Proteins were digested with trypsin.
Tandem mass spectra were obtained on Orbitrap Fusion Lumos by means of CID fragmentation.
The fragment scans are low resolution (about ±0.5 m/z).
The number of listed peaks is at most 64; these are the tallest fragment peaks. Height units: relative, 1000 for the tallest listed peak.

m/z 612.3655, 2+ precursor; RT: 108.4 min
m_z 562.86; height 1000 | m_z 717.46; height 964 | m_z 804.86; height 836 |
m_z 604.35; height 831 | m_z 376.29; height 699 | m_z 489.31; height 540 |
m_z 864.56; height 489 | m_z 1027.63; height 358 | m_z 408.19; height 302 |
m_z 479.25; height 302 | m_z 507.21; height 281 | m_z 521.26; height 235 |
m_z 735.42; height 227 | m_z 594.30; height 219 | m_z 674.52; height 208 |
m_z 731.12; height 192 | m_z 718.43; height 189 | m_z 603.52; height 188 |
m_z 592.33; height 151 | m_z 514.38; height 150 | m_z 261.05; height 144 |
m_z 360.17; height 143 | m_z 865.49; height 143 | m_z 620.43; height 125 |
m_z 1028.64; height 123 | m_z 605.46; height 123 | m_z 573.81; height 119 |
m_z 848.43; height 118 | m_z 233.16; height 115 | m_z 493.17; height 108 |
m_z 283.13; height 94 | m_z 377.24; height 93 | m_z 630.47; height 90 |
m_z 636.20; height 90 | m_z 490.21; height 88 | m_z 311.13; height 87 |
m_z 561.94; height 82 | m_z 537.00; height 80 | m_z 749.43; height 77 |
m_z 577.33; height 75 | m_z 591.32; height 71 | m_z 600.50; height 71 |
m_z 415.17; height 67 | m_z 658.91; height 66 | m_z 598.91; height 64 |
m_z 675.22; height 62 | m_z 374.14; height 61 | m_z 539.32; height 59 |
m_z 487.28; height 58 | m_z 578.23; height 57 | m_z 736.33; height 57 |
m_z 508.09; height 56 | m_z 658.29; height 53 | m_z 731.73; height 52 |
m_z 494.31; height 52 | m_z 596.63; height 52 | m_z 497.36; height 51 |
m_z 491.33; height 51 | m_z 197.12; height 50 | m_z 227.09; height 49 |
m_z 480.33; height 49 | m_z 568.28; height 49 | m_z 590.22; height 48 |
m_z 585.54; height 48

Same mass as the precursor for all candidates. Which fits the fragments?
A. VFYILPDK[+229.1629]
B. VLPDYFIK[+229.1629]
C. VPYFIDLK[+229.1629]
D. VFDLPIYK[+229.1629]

C. b and y ions with a match: 7 for A, 6 for B, 14 for C and 6 for D.

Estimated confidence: very high, 99%
Labelled peaks: y7(2+) at 562.86, y4 at 717.46, y3 at 604.35, y1 at 376.29, y2 at 489.31, y5 at 864.56, y6 at 1027.63, b4 at 507.21, b6 at 735.42, y4 isotope at 718.43, prec-18(2+) at 603.52, a5 at 592.33, y6(2+) at 514.38, b3 at 360.17, y5 isotope at 865.49, b5 at 620.43, y6 isotope at 1028.64, y3 isotope at 605.46, b7 at 848.43, y1 isotope at 377.24, y2 isotope at 490.21, b6 isotope at 736.33, b4 isotope at 508.09, b2 at 197.12